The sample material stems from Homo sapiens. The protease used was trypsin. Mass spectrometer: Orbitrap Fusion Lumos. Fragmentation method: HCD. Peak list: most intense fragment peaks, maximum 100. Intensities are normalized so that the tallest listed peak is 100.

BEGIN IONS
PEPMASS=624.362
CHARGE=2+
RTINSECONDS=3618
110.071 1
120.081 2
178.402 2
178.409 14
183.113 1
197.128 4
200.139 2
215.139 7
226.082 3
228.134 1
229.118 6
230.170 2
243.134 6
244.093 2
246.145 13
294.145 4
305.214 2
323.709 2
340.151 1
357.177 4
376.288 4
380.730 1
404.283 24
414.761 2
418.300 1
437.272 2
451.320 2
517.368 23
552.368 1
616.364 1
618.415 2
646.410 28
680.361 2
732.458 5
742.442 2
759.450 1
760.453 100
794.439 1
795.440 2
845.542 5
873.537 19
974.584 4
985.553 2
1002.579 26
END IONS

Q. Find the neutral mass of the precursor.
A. Neutral mass = 2 × (m/z − 1.00728) = 1246.709 Da.

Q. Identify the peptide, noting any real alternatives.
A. [TMTpro]-VLENIELN
Confidence in the match: high
Alternative assignments: nothing close

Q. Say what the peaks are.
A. LE-CO internal 215.139 | EN-H2O internal 226.082 | y2-H2O 228.134 | y2-NH3 229.118 | LE internal 243.134 | EN internal 244.093 | y2 246.145 | whole tag 305.214 | y3-H2O 357.177 | a1 376.288 | b1 404.283 | b2 517.368 | a3 618.415 | b3 646.410 | a4 732.458 | b4-H2O 742.442 | b4 760.453 | a5 845.542 | b5 873.537 | a6 974.584 | b6-NH3 985.553 | b6 1002.579

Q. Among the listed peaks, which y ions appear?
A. y2.

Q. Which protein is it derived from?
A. Eukaryotic translation initiation factor 3 subunit L (EIF3L, Q9Y262), residues 293 to 300.

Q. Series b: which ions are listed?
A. b1, b2, b3, b4, b5 and b6.